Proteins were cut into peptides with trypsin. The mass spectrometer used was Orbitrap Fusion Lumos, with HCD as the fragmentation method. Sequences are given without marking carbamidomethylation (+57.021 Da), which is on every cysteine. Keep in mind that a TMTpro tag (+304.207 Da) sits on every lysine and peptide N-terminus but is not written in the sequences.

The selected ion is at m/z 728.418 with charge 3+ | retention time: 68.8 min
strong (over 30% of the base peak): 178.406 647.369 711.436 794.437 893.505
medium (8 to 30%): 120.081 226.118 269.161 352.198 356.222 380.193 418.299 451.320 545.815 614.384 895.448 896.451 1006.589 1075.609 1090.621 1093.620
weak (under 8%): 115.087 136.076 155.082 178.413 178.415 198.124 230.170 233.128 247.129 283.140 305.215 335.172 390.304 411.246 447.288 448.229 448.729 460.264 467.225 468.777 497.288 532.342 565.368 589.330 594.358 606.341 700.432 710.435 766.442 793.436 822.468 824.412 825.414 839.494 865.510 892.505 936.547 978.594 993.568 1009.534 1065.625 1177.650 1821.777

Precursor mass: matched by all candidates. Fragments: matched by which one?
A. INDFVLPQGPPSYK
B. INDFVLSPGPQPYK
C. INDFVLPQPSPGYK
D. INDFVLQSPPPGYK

Choose B, INDFVLSPGPQPYK. Ion types: b and y; matched: 10 for A, 20 for B, 10 for C and 11 for D.

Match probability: 99%
Fragment ions:
120.081  F immonium
136.076  Y immonium
155.082  PG internal
198.124  PQ-CO internal
226.118  PQ internal
283.140  GPQ internal
305.215  tag ion
356.222  y3++
380.193  PGPQ internal
390.304  a1
418.299  b1
451.320  y1
460.264  y5-NH3++
468.777  y5++
497.288  y6++
532.342  b2
545.815  y7++
589.330  y8++
614.384  y2
647.369  b3
711.436  y3
766.442  a4
794.437  b4
822.468  y4-NH3
839.494  y4
865.510  a5
893.505  b5
936.547  y5
978.594  a6
993.568  y6
1006.589  b6
1065.625  a7
1075.609  b7-H2O
1090.621  y7
1093.620  b7
1177.650  y8